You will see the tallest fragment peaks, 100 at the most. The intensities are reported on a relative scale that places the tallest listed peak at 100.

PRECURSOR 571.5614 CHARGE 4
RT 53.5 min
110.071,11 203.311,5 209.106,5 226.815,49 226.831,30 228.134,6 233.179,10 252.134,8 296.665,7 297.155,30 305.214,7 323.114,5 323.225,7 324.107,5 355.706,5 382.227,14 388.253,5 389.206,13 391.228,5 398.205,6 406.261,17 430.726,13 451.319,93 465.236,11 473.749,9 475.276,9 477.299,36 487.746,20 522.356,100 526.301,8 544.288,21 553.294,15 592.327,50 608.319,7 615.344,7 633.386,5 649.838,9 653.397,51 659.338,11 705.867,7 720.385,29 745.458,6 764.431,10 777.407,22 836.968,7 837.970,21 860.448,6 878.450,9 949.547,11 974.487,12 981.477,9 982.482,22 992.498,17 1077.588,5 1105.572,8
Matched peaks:
228.134	internal NI
297.155	internal PAQ
305.214	cleaved tag
391.228	y4^2+
398.205	internal QTPA
406.261	b1
451.319	y1
475.276	y6^2+
477.299	b2
522.356	y2
592.327	b3
653.397	y3
720.385	b4
764.431	y4-17
777.407	b5
860.448	b6-18
878.450	b6
949.547	y6
974.487	b7-18
992.498	b7
1077.588	a8
1105.572	b8
Possible sequences:
  (tmtpro)-TADQGTNIQTPAQMAK(tmtpro) | 0.99
Modified residues: a TMTpro tag on the N-terminus and a TMTpro tag on K16
Chemical formula: C84[13C]14H165N23[15N]4O32S
Calculated mass: 2282.2186 Da
Precursor mass error: -0.9 ppm
Explained intensity: 58%
Backbone bonds with an ion: 13 of 15
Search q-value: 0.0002
Precursor neutral mass: 2282.216 Da
Residues the ladder does not order: Q9-T10, P11-A12

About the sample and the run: Protein cleavage by trypsin. Source instrument: Orbitrap Fusion Lumos.